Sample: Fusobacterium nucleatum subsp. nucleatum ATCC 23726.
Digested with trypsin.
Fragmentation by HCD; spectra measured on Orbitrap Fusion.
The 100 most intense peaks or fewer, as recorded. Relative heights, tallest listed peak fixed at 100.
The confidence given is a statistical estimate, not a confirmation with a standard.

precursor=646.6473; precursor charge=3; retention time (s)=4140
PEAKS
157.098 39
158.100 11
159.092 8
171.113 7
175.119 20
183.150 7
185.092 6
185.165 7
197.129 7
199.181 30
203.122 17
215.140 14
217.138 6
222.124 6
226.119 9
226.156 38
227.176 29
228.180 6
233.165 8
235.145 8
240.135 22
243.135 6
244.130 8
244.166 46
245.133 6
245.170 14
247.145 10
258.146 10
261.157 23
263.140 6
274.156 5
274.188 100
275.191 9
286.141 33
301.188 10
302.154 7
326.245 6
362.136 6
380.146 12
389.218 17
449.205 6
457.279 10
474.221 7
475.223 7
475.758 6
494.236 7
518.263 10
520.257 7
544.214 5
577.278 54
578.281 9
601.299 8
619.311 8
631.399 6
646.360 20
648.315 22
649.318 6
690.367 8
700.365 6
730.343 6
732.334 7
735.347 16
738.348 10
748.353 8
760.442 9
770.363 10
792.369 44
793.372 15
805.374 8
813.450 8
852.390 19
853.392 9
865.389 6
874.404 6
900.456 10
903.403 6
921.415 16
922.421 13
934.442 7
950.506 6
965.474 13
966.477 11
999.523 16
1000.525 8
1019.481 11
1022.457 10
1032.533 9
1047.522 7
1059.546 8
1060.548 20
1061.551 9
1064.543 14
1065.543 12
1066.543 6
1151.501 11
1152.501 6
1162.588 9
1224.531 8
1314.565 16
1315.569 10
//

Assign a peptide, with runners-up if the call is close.
GVELPKYETEGSAGMDVR
Confidence: 0.99
Could also be: -

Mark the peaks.
157.10 is b2, 158.10 is b2 iso1, 175.12 is y1, 258.15 is a3, 274.19 is y2, 275.19 is y2 iso1, 286.14 is b3, 389.22 is y3, 518.26 is int PKYE, 520.26 is y4, 577.28 is y5, 578.28 is y5 iso1, 619.31 is int PKYET, 648.32 is y6, 649.32 is y6 iso1, 735.35 is y7, 748.35 is int PKYETE, 770.36 is y14^2, 792.37 is y8, 793.37 is y8 iso1, 903.40 is y9-H2O, 921.42 is y9, 922.42 is y9 iso1, 999.52 is b9-H2O, 1000.53 is b9-H2O iso1, 1022.46 is y10, 1151.50 is y11, 1152.50 is y11 iso1, 1314.57 is y12, 1315.57 is y12 iso1
Likely interfering peptide: ILVINC[Carbamidomethyl]GSSSLK, charge 2, m/z 645.86; its peaks: 227.18 is b2, 326.25 is b3, 738.35 is y7, 852.39 is y8, 965.47 is y9, 1064.54 is y10